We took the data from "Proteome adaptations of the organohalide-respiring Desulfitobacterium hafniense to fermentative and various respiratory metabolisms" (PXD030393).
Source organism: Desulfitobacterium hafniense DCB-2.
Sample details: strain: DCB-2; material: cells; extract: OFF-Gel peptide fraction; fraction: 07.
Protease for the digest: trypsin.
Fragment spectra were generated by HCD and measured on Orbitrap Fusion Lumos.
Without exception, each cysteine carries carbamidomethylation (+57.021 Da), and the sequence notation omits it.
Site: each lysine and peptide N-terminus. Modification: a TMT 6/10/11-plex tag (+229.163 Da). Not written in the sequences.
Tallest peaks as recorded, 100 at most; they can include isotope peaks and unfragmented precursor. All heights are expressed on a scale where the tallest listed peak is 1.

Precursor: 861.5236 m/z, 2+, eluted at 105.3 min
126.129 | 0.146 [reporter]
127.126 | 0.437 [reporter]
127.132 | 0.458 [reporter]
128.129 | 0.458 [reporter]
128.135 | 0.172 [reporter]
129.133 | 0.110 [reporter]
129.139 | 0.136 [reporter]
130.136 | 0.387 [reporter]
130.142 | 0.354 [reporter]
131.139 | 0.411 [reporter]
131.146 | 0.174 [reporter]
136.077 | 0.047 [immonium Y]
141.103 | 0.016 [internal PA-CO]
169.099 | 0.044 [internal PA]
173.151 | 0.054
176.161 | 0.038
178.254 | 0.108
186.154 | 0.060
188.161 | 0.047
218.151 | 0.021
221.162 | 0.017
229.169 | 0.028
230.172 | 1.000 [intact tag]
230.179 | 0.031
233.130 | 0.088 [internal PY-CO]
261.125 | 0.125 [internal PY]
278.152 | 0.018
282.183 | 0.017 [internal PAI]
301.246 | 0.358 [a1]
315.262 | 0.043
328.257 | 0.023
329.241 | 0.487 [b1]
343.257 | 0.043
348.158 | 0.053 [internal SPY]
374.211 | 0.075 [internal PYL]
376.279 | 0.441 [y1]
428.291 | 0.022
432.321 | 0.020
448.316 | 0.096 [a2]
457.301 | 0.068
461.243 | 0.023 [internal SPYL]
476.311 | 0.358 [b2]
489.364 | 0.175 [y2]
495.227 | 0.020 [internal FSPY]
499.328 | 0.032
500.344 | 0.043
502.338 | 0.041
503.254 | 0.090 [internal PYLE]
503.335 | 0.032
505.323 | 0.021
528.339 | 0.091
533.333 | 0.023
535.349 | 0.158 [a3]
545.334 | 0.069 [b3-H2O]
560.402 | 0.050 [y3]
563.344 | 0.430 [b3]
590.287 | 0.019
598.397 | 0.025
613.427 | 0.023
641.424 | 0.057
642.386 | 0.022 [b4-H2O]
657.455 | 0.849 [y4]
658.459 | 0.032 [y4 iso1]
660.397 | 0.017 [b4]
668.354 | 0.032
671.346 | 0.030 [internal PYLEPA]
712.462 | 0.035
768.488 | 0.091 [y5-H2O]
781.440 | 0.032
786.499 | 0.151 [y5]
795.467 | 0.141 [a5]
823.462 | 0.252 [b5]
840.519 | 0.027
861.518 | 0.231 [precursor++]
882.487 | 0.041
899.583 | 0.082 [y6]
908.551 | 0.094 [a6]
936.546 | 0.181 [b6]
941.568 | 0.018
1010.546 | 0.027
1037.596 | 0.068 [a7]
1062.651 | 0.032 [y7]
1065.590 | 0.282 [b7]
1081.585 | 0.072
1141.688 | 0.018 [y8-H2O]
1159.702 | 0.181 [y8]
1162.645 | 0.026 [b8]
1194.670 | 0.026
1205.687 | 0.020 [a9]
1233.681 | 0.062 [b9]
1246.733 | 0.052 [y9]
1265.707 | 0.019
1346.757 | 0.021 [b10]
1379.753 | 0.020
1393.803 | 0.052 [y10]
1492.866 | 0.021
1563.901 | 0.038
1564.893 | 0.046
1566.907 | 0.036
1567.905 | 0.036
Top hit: VFSPYLEPAIK
Confidence in the match: firm
Other contenders: none
PTMs: only the fixed ones
Formula: C78[13C]8H134N14[15N]2O20
Error: +9.1 ppm
Bonds covered: 10 of 10
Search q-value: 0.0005
Precursor neutral mass: 1721.033 Da
Residues whose order the peaks leave open: none